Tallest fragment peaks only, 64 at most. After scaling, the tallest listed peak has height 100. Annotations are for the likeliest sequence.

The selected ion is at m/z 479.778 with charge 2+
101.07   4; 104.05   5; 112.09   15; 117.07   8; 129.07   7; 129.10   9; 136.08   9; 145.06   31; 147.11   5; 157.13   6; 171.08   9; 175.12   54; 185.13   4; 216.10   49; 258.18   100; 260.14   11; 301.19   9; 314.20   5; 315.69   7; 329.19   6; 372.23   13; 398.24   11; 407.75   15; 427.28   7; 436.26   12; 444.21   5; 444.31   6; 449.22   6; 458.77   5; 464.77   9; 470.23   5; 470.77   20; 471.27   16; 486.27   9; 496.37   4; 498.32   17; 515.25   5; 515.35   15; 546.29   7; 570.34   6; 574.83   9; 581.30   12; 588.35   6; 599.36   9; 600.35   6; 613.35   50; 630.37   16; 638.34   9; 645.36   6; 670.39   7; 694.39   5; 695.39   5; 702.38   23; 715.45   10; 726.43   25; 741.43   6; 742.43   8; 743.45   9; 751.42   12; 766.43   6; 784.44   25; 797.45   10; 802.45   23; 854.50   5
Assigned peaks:
ion	m/z
y1+	175.12
y3+	444.31
y4+	515.35
y4++	258.18
y5+	630.37
y5++	315.69
y6+	743.45
y6++	372.23
y7++	407.75
y8++	436.26
b2+	145.06
b3+	216.10
b4+	329.19
b5+	444.21
b6+	515.25
b8+	784.44
y2-NH3+	314.20
y3-NH3+	427.28
y4-NH3+	498.32
y5-NH3+	613.35
y6-NH3+	726.43
y7-NH3+	797.45
y8-NH3+	854.50
b8-H2O+	766.43
a2+	117.07
a4+	301.19
precursor-H2O++	470.77
precursor-NH3++	471.27
int. GA-CO	101.07
int. GA	129.07
int. AL-CO	157.13
int. AL	185.13
imm R-NH3	112.09
Best match: SGALDALRR
Probability: 99%
Molecular formula: C39H71N15O13; Calculated mass: 957.5356 Da; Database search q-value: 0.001; Taxon: Acididesulfobacillus acetoxydans; Measured neutral mass: 957.541 Da; Stretches of unproven order: L7-R8

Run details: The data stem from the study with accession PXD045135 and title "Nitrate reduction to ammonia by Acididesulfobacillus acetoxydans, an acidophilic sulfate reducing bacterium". Sample species: Acididesulfobacillus acetoxydans. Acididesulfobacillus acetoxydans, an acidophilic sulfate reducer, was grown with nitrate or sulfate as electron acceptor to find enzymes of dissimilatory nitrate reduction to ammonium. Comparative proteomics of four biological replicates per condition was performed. Conditions of this sample: strain: DSM 29876; material: cells; medium: anoxic basal medium with glycerol and yeast extract; time: mid-exponential phase; treatment: nitrate as electron acceptor (20 mM nitrate). The enzyme used for digestion was trypsin. Instrument and fragmentation method: Orbitrap Exploris 480, HCD.